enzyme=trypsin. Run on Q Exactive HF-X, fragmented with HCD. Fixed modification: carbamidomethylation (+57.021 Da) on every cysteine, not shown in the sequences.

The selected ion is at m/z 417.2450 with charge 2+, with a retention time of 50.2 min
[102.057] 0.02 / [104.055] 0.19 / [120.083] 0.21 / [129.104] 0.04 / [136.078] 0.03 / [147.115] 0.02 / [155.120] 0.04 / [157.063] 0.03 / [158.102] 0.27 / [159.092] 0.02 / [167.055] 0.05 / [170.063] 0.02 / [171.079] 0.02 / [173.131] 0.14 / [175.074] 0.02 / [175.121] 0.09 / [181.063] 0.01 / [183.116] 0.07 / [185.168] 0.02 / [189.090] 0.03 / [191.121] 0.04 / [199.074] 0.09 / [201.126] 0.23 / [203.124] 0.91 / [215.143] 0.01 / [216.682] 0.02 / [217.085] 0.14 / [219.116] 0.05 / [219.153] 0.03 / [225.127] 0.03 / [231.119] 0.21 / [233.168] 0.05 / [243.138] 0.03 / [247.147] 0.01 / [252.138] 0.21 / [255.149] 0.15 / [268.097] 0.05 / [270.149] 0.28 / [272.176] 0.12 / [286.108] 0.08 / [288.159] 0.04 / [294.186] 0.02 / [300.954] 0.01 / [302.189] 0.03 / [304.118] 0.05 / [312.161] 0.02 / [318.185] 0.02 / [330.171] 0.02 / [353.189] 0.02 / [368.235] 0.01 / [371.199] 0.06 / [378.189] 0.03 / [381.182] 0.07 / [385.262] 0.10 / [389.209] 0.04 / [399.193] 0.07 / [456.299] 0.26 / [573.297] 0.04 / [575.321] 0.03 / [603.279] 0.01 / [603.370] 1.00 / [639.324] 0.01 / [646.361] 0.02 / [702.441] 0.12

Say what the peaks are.
104.055 (imm M) | 120.083 (imm F) | 175.121 (y1+) | 191.121 (FA-CO internal) | 203.124 (a2+) | 219.116 (FA internal) | 219.153 (VF-CO internal) | 231.119 (b2+) | 247.147 (VF internal) | 255.149 (y2-NH3+) | 272.176 (y2+) | 302.189 (y5++) | 318.185 (VFA internal) | 368.235 (y3-NH3+) | 378.189 (b3+) | 385.262 (y3+) | 456.299 (y4+) | 603.370 (y5+) | 702.441 (y6+)

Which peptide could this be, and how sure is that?
MVFAIPR - 99%

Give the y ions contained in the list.
y1, y2, y3, y4, y5 and y6.

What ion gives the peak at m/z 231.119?
The signal at m/z 231.119 corresponds to b2+, namely the first 2 residues (MV), charge 1+.

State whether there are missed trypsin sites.
It has none.